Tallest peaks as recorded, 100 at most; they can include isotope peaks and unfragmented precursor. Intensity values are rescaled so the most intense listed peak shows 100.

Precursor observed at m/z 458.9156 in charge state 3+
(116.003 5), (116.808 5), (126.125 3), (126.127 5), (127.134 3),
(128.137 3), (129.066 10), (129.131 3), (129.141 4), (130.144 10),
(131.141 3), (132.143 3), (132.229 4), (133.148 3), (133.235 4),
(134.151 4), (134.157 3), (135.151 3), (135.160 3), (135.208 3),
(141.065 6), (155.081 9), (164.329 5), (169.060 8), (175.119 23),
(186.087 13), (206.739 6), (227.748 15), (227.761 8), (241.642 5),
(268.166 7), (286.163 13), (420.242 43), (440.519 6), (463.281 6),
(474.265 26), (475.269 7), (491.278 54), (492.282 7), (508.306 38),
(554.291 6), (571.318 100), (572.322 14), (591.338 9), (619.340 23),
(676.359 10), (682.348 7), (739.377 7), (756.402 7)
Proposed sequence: [+304.2071]-DAQGQPGLER
Estimated confidence: almost certain, 99%
Monoisotopic mass: 1373.7224 Da
Matched intensity: 78%
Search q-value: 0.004
Source protein: Protein transport protein Sec16A (SEC16A, O15027)
Species: Homo sapiens
Order not fixed by the main ion series: G7-E9
Peaks accounted for:
tag reporter	126.125
tag reporter	126.127
tag reporter	127.134
tag reporter	128.137
tag reporter	129.131
tag reporter	129.141
tag reporter	130.144
tag reporter	131.141
tag reporter	132.143
tag reporter	133.148
tag reporter	134.151
tag reporter	134.157
tag reporter	135.151
tag reporter	135.160
internal-PG	155.081
y1	175.119
internal-QG	186.087
internal-PGL	268.166
y5++	286.163
b1	420.242
a2	463.281
y4	474.265
y4 isotope	475.269
b2	491.278
b2 isotope	492.282
y5-NH3	554.291
y5	571.318
y5 isotope	572.322
a3	591.338
b3	619.340
b4	676.359
y6-NH3	682.348
y7-NH3	739.377
y7	756.402

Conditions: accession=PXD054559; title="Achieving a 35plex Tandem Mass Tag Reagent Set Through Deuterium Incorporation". Sample: Homo sapiens. Experimental condition: material: cells. Peptides were generated by digestion with trypsin. The spectra were recorded with HCD fragmentation.